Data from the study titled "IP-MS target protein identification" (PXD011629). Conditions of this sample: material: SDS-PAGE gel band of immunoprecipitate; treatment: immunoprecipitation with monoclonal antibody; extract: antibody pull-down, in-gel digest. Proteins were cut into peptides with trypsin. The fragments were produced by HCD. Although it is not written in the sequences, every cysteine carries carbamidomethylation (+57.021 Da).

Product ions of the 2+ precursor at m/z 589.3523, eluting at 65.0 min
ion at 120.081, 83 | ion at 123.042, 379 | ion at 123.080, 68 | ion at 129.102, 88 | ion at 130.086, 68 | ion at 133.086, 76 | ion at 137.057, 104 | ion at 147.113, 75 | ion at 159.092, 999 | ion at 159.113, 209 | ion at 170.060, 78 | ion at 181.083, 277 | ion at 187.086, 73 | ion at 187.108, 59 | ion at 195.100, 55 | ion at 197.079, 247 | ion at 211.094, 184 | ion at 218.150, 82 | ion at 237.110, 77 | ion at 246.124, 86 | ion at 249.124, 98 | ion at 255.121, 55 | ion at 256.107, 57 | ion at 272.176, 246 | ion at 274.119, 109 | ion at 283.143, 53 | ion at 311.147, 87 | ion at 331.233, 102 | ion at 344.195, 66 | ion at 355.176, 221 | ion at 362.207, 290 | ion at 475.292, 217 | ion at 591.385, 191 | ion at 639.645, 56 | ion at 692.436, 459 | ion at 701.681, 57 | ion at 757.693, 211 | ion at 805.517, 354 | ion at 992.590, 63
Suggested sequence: VSWITFLLAK (confident, 99%)
Elemental formula: C59H92N12O13
Calculated monoisotopic mass: 1176.6907 Da
Share of listed intensity explained: 62%
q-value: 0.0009
Protein match: Retinoblastoma-associated protein (RB1, P06400)
Position in protein: 193-202
Organism: Homo sapiens
Neutral mass: 1176.690 Da
Annotated peaks: 147.113 (y1+), 218.150 (y2+), 331.233 (y3+), 591.385 (y5+), 692.436 (y6+), 805.517 (y7+), 187.108 (b2+), 129.102 (y1-H2O+), 130.086 (y1-NH3+), 355.176 (b3-H2O+), 159.113 (a2+), 246.124 (internal-SW-CO), 249.124 (internal-TF), 256.107 (internal-SW-H2O), 274.119 (internal-SW), 344.195 (internal-ITF-H2O), 362.207 (internal-ITF), 475.292 (internal-ITFL), 120.081 (F immonium), 159.092 (W immonium)